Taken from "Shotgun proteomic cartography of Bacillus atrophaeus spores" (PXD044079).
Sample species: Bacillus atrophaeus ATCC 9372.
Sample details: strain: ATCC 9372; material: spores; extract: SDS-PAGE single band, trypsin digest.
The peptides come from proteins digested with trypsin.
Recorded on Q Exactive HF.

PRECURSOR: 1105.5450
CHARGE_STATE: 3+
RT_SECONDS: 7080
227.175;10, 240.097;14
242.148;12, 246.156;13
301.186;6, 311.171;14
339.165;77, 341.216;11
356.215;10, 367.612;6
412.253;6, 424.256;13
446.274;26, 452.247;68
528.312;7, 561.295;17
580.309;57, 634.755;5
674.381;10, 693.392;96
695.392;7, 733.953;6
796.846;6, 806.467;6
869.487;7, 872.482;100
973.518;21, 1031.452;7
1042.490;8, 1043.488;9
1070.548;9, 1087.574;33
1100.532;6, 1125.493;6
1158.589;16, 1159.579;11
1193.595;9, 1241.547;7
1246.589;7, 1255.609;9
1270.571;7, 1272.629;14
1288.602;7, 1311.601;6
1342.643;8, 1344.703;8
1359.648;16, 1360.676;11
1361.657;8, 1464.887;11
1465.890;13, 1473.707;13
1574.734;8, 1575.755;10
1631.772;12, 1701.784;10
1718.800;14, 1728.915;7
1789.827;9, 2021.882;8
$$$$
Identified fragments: 246.16 = y2 +AR | 446.27 = y4 +SL | 561.30 = y5 +D | 674.38 = y6 +L | 872.48 = y8 +PT | 973.52 = y9 +T | 1087.57 = y10 +N | 1158.59 = y11 +A | 1272.63 = y12 +N | 1473.71 = y14 +NS | 1631.77 = y16 +GT | 1718.80 = y17 +S | 1789.83 = y18 +A | 1311.60 = y27(2+) | 240.10 = b2 +[-17.0265]-QQ | 339.17 = b3 +V | 452.25 = b4 +L | 580.31 = b5 +Q | 693.39 = b6 +L | 806.47 = b7 +L | 1193.60 = b11 | 1070.55 = y10-17 | 1255.61 = y12-17 | 1342.64 = y13-17 | 1701.78 = y17-17 | 1359.65 = y28-17(2+) | 311.17 = a3 | 424.26 = a4 | 227.18 = LL internal | 242.15 = LQ internal | 341.22 = QVL internal | 412.25 = QLLG internal
Best match: [-17.0265]-QQVLQLLGSNETGSSASGTNSNANTPTLDSLAR (confident, 99%)
Modified residues: cyclisation to pyroglutamate on the N-terminus
Molecular formula: C135H224N42O55
Monoisotopic mass: 3313.6022 Da
Error: +3.3 ppm
Backbone bonds with an ion: 20 of 32
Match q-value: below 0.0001
Protein: ClpC (BATR1942_19040, A0ABN3ZFB9)
Species: Bacillus atrophaeus